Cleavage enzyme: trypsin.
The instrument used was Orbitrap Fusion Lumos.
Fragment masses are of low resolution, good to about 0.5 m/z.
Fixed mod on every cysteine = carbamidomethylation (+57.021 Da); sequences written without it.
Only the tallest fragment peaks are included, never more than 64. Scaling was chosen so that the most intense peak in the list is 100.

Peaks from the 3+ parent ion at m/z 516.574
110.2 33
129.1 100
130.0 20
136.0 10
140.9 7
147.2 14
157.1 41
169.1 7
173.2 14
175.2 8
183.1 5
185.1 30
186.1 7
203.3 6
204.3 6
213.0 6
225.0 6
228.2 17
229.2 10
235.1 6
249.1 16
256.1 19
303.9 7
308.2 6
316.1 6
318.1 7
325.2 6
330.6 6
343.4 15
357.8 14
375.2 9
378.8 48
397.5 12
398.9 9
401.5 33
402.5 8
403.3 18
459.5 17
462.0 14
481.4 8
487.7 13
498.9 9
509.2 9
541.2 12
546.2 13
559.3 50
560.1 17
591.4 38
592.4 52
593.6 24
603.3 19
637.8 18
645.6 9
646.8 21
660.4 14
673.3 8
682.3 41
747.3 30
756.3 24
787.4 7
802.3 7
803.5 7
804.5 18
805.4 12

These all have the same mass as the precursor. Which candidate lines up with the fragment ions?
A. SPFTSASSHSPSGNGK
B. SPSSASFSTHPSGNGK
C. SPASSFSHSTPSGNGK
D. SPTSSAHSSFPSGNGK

Answer: C (SPASSFSHSTPSGNGK).

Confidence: secure, 99%
Peaks accounted for:
110.2  H immonium
129.1  y1-H2O
147.2  y1
157.1  a2
185.1  b2
228.2  a3
256.1  b3
318.1  y3
325.2  b4-H2O
375.2  y4
401.5  b8++
541.2  y6-H2O
559.3  y6
560.1  y6 13C
603.3  y12++
646.8  y13++
660.4  y7
682.3  y14++
747.3  y8